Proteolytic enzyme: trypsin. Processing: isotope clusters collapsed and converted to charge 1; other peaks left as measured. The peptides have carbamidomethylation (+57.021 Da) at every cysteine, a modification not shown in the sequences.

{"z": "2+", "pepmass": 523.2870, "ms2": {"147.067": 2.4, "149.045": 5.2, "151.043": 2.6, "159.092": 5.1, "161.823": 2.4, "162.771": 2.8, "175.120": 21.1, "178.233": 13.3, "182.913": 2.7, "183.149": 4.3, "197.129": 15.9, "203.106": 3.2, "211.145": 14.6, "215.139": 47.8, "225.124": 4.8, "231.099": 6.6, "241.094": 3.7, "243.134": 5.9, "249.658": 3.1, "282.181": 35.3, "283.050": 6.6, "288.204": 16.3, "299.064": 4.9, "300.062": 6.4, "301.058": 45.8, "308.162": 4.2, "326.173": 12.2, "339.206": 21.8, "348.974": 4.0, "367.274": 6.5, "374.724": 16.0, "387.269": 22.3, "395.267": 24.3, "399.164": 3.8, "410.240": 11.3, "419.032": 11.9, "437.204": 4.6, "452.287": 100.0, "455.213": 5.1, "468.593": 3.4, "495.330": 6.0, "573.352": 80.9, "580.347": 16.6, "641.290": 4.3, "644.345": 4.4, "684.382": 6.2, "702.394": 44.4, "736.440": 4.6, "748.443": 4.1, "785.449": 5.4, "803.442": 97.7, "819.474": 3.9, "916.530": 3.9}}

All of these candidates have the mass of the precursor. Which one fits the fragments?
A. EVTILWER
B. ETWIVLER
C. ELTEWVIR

C, that is, ELTEWVIR. How many b and y ions does each candidate match? 2 for A, 3 for B and 8 for C.

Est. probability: 99%
Fragment annotation: 159.092 immonium W; 175.120 y1+; 215.139 a2+; 225.124 b2-H2O+; 231.099 int. TE; 243.134 b2+; 288.204 y2+; 326.173 b3-H2O+; 387.269 y3+; 455.213 b4-H2O+; 573.352 y4+; 641.290 b5-H2O+; 684.382 y5-H2O+; 702.394 y5+; 803.442 y6+; 916.530 y7+